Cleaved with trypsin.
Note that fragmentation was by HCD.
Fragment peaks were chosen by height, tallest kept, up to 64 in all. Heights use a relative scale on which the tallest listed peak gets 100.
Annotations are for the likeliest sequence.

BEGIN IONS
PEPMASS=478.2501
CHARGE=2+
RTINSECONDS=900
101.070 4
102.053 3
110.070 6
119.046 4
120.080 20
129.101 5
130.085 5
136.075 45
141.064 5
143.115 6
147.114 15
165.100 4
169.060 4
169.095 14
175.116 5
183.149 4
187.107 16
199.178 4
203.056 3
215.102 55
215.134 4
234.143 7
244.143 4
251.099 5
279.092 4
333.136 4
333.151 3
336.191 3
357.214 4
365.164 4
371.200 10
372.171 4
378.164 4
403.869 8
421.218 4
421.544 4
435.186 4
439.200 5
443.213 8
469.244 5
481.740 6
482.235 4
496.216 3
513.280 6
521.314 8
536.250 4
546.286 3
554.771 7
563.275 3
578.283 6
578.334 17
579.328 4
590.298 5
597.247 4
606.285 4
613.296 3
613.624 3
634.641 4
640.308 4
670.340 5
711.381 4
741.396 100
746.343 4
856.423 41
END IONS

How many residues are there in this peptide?
A total of 8 residues.

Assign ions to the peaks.
y1 +K at 147.114, y4 +FQV at 521.314, y5 +G at 578.334, y6 +Y at 741.396, y6^2 at 371.200, y7 +D at 856.423, b2 +VD at 215.102, b3 +Y at 378.164, b4 +G at 435.186, y1-NH3 at 130.085, y3-NH3 at 357.214, a2 at 187.107, prec-H2O^2 at 469.244, imm(Q) at 101.070, imm(F) at 120.080, imm(Y) at 136.075

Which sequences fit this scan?
VDYGFQVK (prob. 99%)

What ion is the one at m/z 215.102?
m/z 215.102 = b2; the first 2 residues (VD), charge 1+.

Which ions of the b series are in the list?
b2, b3 and b4.